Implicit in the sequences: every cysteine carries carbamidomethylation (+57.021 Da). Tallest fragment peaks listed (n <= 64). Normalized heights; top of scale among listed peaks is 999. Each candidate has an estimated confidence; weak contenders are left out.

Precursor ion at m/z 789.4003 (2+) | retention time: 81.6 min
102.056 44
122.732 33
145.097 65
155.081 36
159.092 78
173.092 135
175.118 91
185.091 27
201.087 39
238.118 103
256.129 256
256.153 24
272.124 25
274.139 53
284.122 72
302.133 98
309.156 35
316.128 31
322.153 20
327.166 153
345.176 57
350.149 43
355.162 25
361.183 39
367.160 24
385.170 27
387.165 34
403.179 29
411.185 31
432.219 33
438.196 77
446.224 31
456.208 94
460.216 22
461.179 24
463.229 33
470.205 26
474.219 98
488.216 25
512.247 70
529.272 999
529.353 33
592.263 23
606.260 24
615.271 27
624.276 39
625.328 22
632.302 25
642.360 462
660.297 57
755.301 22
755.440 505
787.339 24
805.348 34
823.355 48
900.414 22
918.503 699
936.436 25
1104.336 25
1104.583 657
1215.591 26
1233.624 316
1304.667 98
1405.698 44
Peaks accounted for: {"102.056": "Imm-E", "145.097": "a2", "155.081": "b2-H2O", "159.092": "Imm-W", "173.092": "b2", "175.118": "y1", "201.087": "AE internal", "256.129": "b3-H2O", "274.139": "b3", "284.122": "TAE-H2O internal", "302.133": "TAE internal", "316.128": "EW internal", "322.153": "WY-CO internal", "327.166": "b4-H2O", "345.176": "b4", "350.149": "WY internal", "355.162": "PAGE internal", "361.183": "y3", "387.165": "AEW internal", "403.179": "TTAE internal", "432.219": "y4", "446.224": "a5", "456.208": "b5-H2O", "474.219": "b5", "488.216": "TAEW internal", "512.247": "y5-NH3", "529.272": "y5", "625.328": "y6-NH3", "632.302": "a6", "642.360": "y6", "660.297": "b6", "755.440": "y7", "805.348": "b7-H2O", "823.355": "b7", "918.503": "y8", "936.436": "b8", "1104.583": "y9", "1233.624": "y10", "1304.667": "y11", "1405.698": "y12"}
ID: ATTAEWYLLPAGER
Confidence: 99%
Modified residues: none
Matched intensity: 88%
Bond coverage: 11 of 13
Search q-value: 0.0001
Organism: Marchantia polymorpha

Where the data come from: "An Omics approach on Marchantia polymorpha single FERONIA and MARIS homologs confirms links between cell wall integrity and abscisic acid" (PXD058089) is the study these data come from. organism=Marchantia polymorpha. Experimental condition: run type: fraction series; material: thallus with rhizoids; pooled conditions: Tak-1, Tak-2, Mpfer-1, Mpmri-1; extract: strong cation exchange fractionation; fraction: SCX fraction 6. Proteolytic enzyme: trypsin. Which instrument and fragmentation? Q Exactive Plus and HCD.